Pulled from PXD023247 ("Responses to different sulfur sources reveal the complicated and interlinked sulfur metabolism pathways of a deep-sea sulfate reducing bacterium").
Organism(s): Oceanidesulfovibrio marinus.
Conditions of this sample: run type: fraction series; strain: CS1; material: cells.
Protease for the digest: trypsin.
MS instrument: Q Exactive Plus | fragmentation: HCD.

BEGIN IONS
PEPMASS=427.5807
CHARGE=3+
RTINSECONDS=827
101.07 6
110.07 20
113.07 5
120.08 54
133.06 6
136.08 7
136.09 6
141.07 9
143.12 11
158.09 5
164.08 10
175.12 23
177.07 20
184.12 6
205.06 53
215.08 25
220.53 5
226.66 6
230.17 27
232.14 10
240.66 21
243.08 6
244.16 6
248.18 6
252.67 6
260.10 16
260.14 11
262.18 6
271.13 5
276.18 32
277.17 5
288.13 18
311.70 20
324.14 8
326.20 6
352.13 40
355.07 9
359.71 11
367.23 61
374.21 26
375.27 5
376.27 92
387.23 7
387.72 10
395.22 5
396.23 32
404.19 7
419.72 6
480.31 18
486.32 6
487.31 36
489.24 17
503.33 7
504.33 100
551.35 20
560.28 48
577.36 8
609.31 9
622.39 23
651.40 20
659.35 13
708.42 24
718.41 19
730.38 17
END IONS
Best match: (tmt)-HLAAVADQAR [firm]
Molecular formula: C52[13C]4H94N17[15N]O16
Calculated mass: 1279.7200 Da
Precursor mass error: +0.2 ppm
Intensity explained: 34%
Bonds covered: 8 of 9
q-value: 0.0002
Order not shown by the fragments: Q8-A9
Peak identities:
367.23: b1
560.28: y5
276.18: b3++
230.17: tag ion
374.21: y3
622.39: b4
175.12: y1
240.66: b2++
110.07: immonium H
551.35: b3
311.70: b4++
480.31: b2
489.24: y4
730.38: y7
659.35: y6
101.07: immonium Q
184.12: b1++
158.09: y1-NH3